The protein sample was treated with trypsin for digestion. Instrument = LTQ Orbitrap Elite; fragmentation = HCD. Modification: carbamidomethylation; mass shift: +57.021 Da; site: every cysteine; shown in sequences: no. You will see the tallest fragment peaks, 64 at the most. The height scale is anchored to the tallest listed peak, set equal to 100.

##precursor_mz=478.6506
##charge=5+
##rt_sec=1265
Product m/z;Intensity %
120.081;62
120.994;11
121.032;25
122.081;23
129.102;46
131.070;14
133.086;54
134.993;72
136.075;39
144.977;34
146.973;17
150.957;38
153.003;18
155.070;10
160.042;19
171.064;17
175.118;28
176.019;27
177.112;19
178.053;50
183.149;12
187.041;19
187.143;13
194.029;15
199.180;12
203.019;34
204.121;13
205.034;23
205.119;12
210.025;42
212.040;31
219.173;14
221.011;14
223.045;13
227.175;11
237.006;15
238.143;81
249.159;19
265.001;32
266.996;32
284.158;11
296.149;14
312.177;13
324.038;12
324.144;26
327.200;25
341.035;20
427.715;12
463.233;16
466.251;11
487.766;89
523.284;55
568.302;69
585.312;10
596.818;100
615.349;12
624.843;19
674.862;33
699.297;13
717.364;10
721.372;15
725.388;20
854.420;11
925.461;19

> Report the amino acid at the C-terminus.
R, arginine.

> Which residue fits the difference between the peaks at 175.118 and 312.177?
That is a gap of 137.059, so it matches histidine (H) (residue mass 137.059).

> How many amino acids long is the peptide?
Number of residues: 21.

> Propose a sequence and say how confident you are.
HWM[Oxidation]LDKLTGVFAPRPSAGPHR (confidence 99%)

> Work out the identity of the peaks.
y11++ = 596.818; y9++ = 487.766; imm F = 120.081; y10++ = 523.284; y13++ = 674.862; y1 = 175.118; b2 = 324.144; y14++ = 725.388; y7 = 721.372; a2 = 296.149; y2 = 312.177; b5 = 699.297; y3++ = 205.119; y4 = 466.251

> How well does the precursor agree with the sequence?
Referenced to the computed m/z of 478.6527, the error is -4.5 ppm.

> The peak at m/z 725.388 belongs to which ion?
The peak at m/z 725.388 is the ion y14++, which here means the last 14 residues (TGVFAPRPSAGPHR), charge 2+.

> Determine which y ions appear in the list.
y1, y2, y3, y4, y7, y9, y10, y11, y13 and y14.